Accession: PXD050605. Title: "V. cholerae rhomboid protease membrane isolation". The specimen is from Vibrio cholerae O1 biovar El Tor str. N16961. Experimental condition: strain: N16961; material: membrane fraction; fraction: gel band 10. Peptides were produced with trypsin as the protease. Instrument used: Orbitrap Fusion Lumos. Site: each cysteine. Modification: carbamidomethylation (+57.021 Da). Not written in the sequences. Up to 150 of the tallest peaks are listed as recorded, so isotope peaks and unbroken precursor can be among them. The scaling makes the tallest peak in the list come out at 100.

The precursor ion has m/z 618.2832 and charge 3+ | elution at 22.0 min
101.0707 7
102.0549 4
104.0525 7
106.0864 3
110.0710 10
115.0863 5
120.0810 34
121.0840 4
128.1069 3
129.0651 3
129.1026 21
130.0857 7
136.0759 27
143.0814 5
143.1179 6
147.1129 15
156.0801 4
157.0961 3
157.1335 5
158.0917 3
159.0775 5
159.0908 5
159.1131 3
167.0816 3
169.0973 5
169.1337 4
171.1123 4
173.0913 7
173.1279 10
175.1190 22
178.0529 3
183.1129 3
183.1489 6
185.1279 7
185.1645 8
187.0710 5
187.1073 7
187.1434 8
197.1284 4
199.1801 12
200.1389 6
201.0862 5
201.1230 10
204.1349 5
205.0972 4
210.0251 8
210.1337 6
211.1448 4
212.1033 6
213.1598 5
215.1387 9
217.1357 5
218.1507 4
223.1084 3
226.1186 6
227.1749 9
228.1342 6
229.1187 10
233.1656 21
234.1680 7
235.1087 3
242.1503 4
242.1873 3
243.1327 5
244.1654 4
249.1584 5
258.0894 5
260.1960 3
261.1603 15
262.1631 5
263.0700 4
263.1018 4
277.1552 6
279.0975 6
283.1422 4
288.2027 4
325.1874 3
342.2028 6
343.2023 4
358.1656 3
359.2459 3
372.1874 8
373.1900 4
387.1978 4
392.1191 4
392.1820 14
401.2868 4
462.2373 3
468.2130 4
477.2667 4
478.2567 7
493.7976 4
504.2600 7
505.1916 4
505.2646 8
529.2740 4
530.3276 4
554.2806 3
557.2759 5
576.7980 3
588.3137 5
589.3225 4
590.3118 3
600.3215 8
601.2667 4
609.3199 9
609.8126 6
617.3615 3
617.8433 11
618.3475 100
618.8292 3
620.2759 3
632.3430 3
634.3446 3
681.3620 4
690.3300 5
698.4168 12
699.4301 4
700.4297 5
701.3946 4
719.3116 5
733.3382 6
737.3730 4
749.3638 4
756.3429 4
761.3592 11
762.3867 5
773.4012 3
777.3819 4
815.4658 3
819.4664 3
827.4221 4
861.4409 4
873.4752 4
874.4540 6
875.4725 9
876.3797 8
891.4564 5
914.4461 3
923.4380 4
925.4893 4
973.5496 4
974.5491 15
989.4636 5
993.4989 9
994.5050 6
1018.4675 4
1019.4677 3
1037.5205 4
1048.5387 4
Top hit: MIQMQTMLDAADNSGAR
Estimated probability: 90%
Intensity explained: 8%
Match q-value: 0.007
Source protein: Large ribosomal subunit protein uL14 (rplN, Q9KNZ4)
Protein positions: 1-17
Taxon: Vibrio cholerae
Measured neutral mass: 1851.828 Da
Order not fixed by the main ion series: M1-T6, A10-D12, N13-A16
Assignments: 101.0707: immonium Q | 104.0525: immonium M | 158.0917: y1-NH3 | 175.1190: y1 | 217.1357: a2 | 504.2600: y5 | 601.2667: y6-H2O | 733.3382: b6 | 761.3592: y8 | 876.3797: y9 | 989.4636: y10